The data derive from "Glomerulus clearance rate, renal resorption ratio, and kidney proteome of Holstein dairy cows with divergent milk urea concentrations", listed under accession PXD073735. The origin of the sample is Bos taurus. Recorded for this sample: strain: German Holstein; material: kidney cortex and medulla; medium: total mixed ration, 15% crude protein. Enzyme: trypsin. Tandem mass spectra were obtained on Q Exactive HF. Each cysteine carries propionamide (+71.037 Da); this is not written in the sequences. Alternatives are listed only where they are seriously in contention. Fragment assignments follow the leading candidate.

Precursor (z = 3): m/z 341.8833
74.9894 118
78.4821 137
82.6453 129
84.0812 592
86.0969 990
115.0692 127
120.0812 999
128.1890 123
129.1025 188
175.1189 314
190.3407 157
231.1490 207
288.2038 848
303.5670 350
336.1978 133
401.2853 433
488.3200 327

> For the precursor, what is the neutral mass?
1022.628 Da = 3 × (m/z − 1.00728).

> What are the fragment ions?
175.12: y1 +R, 288.20: y2 +L, 401.29: y3 +L, 488.32: y4 +S, 84.08: immonium K-NH3, 86.10: immonium L/I, 120.08: immonium F

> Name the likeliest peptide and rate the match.
KIFFSLLR 0.99